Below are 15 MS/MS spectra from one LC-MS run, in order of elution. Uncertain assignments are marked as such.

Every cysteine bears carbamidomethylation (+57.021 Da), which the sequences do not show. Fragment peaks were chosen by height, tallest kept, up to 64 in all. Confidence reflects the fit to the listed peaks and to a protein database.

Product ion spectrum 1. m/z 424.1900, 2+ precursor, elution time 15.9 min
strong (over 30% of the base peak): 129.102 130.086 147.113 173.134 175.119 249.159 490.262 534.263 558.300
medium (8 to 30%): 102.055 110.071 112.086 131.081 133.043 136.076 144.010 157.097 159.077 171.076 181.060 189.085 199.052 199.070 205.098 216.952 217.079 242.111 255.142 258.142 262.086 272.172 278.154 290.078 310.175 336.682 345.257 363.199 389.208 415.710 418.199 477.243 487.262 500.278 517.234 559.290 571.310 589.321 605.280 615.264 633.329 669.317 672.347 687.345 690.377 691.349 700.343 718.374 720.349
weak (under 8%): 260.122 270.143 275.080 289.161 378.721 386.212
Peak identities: 175.119: y1 +R, 272.172: y2 +P, 386.212: y3 +N, 487.262: y4 +T, 558.300: y5 +A, 687.345: y6 +E, 290.078: b2 +CE, 255.142: y2-NH3, 133.043: a1, 262.086: a2, 102.055: immonium E, 112.086: immonium R-NH3
Call: CEATNPR
Posterior probability: 99%
Next best: n/a
Source protein: Intercellular adhesion molecule 5 (ICAM5, Q9UMF0)

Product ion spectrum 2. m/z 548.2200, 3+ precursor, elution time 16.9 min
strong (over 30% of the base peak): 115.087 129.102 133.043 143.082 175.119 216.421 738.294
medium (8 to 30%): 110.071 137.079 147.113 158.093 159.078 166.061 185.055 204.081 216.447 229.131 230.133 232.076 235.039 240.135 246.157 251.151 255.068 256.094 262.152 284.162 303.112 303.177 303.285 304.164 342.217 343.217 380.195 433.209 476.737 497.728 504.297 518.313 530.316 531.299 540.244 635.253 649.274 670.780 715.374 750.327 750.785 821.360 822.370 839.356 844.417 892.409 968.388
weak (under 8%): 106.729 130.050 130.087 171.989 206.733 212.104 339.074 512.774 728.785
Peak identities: 147.113: y1 +K, 738.294: y6, 497.728: y8++ +QK, 635.253: y10++ +CD, 670.780: y11++ +A, 750.785: y12++ +C, 143.082: b2 +AA, 303.112: b3 +C, 129.102: y1-H2O, 130.087: y1-NH3, 115.087: a2, 133.043: immonium C(cam)
Call: AACACDQKPCSCSK
Posterior probability: 90%
Next best: n/a
Source protein: Glutamate decarboxylase 2 (GAD2, Q05329)

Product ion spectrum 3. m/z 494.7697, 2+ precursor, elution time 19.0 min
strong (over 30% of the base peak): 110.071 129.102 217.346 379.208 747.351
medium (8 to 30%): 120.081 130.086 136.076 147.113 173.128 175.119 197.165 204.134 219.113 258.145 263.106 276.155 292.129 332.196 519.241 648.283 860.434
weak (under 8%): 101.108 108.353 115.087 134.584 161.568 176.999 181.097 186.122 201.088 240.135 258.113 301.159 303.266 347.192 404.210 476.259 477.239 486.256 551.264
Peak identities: 147.113: y1 +K, 276.155: y2 +E, 404.210: y3 +Q, 519.241: y4 +D, 648.283: y5 +E, 747.351: y6 +V, 860.434: y7 +L, 129.102: y1-H2O, 130.086: y1-NH3, 258.145: y2-H2O, 101.108: a1, 486.256: precursor-NH3++
Call: KLVEDQEK
Posterior probability: 99%
Next best: n/a
Source protein: B-cell receptor-associated protein 29 (BCAP29, Q9UHQ4)

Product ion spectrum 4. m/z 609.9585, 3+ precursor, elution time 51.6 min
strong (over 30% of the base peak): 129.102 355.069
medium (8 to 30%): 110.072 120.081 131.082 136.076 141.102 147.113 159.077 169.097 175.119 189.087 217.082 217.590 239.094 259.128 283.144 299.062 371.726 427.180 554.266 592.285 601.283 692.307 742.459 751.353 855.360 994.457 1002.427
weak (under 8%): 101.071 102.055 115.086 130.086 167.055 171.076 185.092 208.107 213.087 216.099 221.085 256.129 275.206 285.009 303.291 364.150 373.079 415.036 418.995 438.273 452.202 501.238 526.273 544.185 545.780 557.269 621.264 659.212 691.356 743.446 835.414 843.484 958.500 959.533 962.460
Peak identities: 147.113: y1 +K, 275.206: y2 +K, 742.459: y6, 371.726: y6++, 843.484: y7 +T, 751.353: y13++, 835.414: y15++ +PA, 557.269: y15+++, 159.077: b2 +AS, 256.129: b3 +P, 129.102: y1-H2O, 130.086: y1-NH3, 131.082: a2, 101.071: immonium Q, 102.055: immonium E
Call: ASPAPDDTDDTPQELKK
Posterior probability: 90%
Next best: n/a

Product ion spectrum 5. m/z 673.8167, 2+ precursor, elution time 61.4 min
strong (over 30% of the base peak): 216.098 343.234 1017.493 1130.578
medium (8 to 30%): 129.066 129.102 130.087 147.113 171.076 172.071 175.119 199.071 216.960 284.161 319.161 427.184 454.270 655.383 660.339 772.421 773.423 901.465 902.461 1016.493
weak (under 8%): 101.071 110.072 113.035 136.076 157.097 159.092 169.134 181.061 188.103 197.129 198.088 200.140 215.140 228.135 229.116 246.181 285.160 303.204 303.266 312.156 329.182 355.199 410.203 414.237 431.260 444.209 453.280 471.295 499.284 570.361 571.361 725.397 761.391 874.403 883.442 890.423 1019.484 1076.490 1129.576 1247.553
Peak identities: 147.113: y1 +K, 319.161: y3 +GD, 660.339: y6 +PMI, 761.391: y7 +T, 890.423: y8 +E, 1019.484: y9 +E, 1076.490: y10 +G, 1247.553: y12 +GN, 157.097: b2 +VG, 130.087: y1-NH3, 414.237: y4-H2O, 129.102: a2
Call: VGNGEETPMIGDK
Posterior probability: 99%
Next best: n/a
Source protein: Peptidyl-prolyl cis-trans isomerase FKBP5 (FKBP5, Q13451)

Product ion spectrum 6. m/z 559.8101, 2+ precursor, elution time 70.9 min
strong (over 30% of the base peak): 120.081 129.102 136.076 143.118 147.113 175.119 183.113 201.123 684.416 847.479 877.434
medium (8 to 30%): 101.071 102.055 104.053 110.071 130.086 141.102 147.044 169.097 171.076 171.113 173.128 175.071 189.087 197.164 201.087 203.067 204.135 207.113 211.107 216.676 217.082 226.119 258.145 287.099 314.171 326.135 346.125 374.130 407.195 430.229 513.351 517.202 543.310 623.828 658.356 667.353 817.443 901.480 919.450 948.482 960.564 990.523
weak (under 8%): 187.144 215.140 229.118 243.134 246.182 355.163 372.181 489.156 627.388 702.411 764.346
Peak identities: 147.113: y1 +K, 407.195: y3 +ME, 764.346: y6 +EEV, 877.434: y7 +L, 990.523: y8 +I, 129.102: y1-H2O, 130.086: y1-NH3, 258.145: y2-H2O, 102.055: immonium E, 104.053: immonium M
Call: KILEEVMEK
Posterior probability: 90%
Next best: n/a
Source protein: Endoplasmic reticulum junction formation protein lunapark (LNPK, Q9C0E8)

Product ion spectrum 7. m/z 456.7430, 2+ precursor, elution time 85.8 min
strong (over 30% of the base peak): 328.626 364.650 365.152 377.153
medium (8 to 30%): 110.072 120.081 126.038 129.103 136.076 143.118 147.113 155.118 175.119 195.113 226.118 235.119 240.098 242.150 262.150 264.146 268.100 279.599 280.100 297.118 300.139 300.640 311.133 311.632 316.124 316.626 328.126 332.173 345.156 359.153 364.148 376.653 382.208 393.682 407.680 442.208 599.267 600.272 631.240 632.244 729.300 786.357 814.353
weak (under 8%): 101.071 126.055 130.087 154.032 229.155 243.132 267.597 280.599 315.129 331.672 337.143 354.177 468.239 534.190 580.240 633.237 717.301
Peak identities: 315.129: b3 +EQG, 242.150: y2-H2O, 243.132: y2-NH3, 468.239: y4-NH3, 240.098: b2-H2O, 297.118: b3-H2O, 101.071: immonium Q
Call: EQGIPQQL
Posterior probability: 60%
Next best: n/a

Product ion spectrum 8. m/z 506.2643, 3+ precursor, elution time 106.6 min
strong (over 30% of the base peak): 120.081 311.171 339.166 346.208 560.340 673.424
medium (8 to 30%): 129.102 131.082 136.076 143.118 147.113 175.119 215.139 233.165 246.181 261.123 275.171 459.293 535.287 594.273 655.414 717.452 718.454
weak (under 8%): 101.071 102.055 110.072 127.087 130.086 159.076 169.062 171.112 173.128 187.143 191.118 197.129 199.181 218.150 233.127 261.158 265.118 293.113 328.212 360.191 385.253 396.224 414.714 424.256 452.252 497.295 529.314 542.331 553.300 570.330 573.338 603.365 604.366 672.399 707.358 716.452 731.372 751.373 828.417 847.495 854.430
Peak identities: 175.119: y1 +R, 385.253: y3 +PL, 529.314: y5 +SG, 731.372: y7 +SD, 828.417: y8 +P, 414.714: y8++, 191.118: a2, 101.071: immonium Q, 120.081: immonium F
Call: AFTIQGAPSDSGPLR
Posterior probability: 90%
Next best: n/a
Source protein: Amphiphysin (AMPH, P49418)

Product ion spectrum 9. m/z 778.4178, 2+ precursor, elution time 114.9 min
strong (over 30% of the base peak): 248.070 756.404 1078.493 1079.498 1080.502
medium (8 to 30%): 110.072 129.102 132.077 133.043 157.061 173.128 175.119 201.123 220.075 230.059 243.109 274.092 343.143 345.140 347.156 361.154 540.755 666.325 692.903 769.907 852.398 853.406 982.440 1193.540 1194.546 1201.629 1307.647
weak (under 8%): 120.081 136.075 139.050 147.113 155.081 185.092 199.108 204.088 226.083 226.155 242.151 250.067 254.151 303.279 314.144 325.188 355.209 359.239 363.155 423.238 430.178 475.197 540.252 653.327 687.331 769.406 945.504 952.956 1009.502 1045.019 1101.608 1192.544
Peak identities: 175.119: y1 +R, 359.239: y3 +AL, 1201.629: y11, 199.108: b2 +TP, 355.209: b3 +R, 769.406: precursor-H2O++, 769.907: precursor-NH3++
Call: TPRPMTAELAEALR
Posterior probability: 90%
Next best: n/a
Source protein: Contactin-associated protein 1 (CNTNAP1, P78357)
Apparently also in the isolation window: CSLNPEWNETFR/2 at m/z 776.85, with 248.070: b2, 361.154: b3, 423.238: y3, 475.197: b4, 666.325: y5, 852.398: y6, 1078.493: y8, 1192.544: y9

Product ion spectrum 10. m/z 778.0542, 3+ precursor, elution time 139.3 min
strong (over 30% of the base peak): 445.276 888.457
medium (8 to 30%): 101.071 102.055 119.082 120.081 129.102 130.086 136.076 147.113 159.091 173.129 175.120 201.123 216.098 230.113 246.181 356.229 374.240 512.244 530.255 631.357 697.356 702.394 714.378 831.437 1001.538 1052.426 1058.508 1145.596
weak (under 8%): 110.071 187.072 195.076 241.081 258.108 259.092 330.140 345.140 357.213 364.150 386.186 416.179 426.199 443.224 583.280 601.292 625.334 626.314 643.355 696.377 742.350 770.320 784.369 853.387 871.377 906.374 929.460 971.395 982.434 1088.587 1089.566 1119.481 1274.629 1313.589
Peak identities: 147.113: y1 +K, 246.181: y2 +V, 374.240: y3 +Q, 445.276: y4 +A, 631.357: y5 +W, 702.394: y6 +A, 831.437: y7 +E, 888.457: y8 +G, 1001.538: y9 +L, 1145.596: y11 +GS, 1274.629: y12 +E, 201.123: b2 +LS, 443.224: b4 +QN, 530.255: b5 +S, 714.378: b7 +LA, 929.460: b9 +SQ, 1058.508: b10 +E, 129.102: y1-H2O, 130.086: y1-NH3, 356.229: y3-H2O, 357.213: y3-NH3, 426.199: b4-NH3, 512.244: b5-H2O, 625.334: b6-H2O, 626.314: b6-NH3, 697.356: b7-NH3, 1313.589: b13-H2O, 173.129: a2, 187.072: int EG, 216.098: int SQ, 230.113: int QE-CO, 241.081: int EE-H2O, 258.108: int QE, 259.092: int EE, 330.140: int SQN, 345.140: int SQE, 416.179: int ASQE, 101.071: immonium Q, 102.055: immonium E, 159.091: immonium W
Call: LSQNSLASQEEGSLGEAWAQVK
Posterior probability: 99%
Next best: n/a
Source protein: Growth arrest-specific protein 7 (GAS7, O60861)

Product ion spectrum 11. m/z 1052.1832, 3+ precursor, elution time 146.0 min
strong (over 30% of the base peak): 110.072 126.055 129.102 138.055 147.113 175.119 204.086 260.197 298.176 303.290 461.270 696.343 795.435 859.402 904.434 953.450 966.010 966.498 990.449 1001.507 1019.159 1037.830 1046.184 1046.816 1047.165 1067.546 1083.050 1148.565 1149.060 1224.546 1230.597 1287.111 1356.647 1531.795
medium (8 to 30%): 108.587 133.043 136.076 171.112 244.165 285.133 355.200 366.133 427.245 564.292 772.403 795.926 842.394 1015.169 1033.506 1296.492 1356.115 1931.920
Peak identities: 147.113: y1 +K, 260.197: y2 +L, 461.270: y4 +SN, 795.435: y14++, 966.010: y17++ +PED, 1001.507: y18++ +A, 1083.050: y19++ +Y, 1148.565: y20++ +M, 1287.111: y22++ +NY, 298.176: b3 +TPV, 696.343: b6 +FHN, 859.402: b7 +Y, 990.449: b8 +M, 1224.546: b10 +YA, 129.102: y1-H2O, 564.292: b5-H2O, 842.394: b7-NH3, 171.112: a2, 1046.184: precursor-H2O+++, 110.072: immonium H, 136.076: immonium Y, 1149.060: y20++ isotope
Call: TPVFHNYMYAPEDAEVLRPYSNVSNLK
Posterior probability: 90%
Next best: n/a
Source protein: Myotubularin-related protein 5 (SBF1, O95248)

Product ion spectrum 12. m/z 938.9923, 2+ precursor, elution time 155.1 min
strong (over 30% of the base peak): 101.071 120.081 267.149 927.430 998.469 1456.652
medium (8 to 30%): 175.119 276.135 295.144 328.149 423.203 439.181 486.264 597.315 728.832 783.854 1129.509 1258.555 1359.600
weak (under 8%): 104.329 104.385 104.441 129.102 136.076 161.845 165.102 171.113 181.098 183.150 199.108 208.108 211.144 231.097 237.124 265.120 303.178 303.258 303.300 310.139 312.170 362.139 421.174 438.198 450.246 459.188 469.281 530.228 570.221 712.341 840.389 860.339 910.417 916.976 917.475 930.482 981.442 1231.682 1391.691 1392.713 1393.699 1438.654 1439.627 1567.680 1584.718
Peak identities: 175.119: y1 +R, 1231.682: y11, 486.264: b4, 1391.691: b12, 469.281: y4-NH3, 930.482: precursor-NH3++, 120.081: immonium F
Call: TRLDCPFFGSPIPTLR
Posterior probability: 90%
Next best: n/a
Source protein: Neurofascin (NFASC, O94856)

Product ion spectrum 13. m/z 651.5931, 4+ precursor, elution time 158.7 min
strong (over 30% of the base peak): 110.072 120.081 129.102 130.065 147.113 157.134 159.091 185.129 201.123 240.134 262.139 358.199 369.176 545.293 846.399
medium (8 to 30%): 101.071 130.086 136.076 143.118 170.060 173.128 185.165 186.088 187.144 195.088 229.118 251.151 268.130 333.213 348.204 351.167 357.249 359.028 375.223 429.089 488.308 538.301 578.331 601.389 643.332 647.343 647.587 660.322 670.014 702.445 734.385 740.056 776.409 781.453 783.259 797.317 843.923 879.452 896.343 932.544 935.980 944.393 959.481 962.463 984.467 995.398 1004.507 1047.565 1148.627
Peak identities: 147.113: y1 +K, 262.139: y2 +D, 375.223: y3 +L, 488.308: y4 +L, 601.389: y5 +L, 702.445: y6 +T, 932.544: y8 +MV, 1047.565: y9 +D, 1148.627: y10 +T, 843.923: y15++, 879.452: y16++ +A, 935.980: y17++ +L, 1004.507: y18++ +H, 670.014: y18+++, 740.056: y20+++ +PL, 186.088: b2 +QG, 129.102: y1-H2O, 130.086: y1-NH3, 358.199: y3-NH3, 268.130: b3-NH3, 369.176: b4-NH3, 578.331: b6-H2O, 101.071: a1, 647.343: precursor-NH3++++, 348.204: int PLH, 110.072: immonium H
Call: QGVTPLHLASQEGHTDMVTLLLDK
Posterior probability: 99%
Next best: n/a
Source protein: Ankyrin-2 (ANK2, Q01484)

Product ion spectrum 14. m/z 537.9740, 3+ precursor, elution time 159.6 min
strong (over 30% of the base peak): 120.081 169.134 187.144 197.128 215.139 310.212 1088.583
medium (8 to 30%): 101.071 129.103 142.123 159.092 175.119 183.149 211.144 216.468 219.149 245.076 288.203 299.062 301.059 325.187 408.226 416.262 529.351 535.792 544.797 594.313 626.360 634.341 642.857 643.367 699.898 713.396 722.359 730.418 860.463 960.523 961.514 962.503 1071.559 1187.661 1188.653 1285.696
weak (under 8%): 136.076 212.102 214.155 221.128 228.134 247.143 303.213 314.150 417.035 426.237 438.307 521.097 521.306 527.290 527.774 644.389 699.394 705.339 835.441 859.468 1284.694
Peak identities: 175.119: y1 +R, 288.203: y2 +L, 529.351: y4 +QL, 1187.661: y11, 594.313: y11++, 1284.694: y12 +P, 642.857: y12++, 699.394: y13++ +I, 215.139: b2 +TL, 634.341: y12-NH3++, 197.128: b2-H2O, 310.212: b3-H2O, 521.306: b5-H2O, 187.144: a2, 325.187: int IPN, 101.071: immonium Q, 699.898: y13++ isotope, 1285.696: y12 isotope
Call: TLIPNASSEAVQLLR
Posterior probability: 90%
Next best: n/a
Source protein: Serine/threonine-protein kinase ICK (CILK1, Q9UPZ9)

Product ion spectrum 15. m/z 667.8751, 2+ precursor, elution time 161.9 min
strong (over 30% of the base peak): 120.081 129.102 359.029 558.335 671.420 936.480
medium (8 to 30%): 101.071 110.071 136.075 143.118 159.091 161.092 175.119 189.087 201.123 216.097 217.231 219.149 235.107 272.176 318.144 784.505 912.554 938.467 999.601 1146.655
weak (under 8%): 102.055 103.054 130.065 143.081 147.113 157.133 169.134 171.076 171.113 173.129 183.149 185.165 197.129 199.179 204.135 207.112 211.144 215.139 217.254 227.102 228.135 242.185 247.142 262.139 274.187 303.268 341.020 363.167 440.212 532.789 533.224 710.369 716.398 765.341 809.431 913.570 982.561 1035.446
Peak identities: 175.119: y1 +R, 274.187: y2 +V, 558.335: y5 +GQV, 671.420: y6 +L, 784.505: y7 +I, 912.554: y8 +Q, 999.601: y9 +S, 1146.655: y10 +F, 189.087: b2 +TS, 982.561: y9-NH3, 171.076: b2-H2O, 318.144: b3-H2O, 161.092: a2, 363.167: int FSQ, 101.071: immonium Q, 120.081: immonium F
Call: TSFSQILGQVVR
Posterior probability: 99%
Next best: n/a
Source protein: GPI inositol-deacylase (PGAP1, Q75T13)

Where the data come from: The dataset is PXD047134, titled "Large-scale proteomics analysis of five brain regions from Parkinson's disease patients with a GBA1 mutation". Species of origin: Homo sapiens. Sample details: material: brain tissue; clinical group: control. Protein cleavage by trypsin. Spectra were recorded on Q Exactive HF using HCD fragmentation.